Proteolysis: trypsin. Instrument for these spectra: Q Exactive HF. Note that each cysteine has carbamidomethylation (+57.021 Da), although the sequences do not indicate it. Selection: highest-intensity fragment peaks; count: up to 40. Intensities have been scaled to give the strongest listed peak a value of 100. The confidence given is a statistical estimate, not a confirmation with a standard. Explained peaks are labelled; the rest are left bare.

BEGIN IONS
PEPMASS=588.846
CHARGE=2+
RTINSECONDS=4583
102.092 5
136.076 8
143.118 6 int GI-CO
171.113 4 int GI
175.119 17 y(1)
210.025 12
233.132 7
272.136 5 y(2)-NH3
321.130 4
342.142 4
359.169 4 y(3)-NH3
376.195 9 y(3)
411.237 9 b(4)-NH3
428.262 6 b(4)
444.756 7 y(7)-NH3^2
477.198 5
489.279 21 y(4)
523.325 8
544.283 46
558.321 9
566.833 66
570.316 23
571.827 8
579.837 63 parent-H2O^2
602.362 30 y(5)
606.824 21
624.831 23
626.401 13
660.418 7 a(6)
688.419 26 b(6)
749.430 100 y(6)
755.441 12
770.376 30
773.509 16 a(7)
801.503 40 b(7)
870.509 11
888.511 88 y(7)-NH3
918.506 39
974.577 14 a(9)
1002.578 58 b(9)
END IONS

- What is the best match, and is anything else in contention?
  #1 TGIRFLLSNR (0.99)

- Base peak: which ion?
  The peak at m/z 749.430 is the ion y(6), which here means the last 6 residues (FLLSNR), charge 1+.

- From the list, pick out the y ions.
  y1, y3, y4, y5 and y6.

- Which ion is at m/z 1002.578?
  m/z 1002.578, ion b(9), the first 9 residues (TGIRFLLSN), charge 1+.

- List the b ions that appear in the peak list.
  b4, b6, b7 and b9.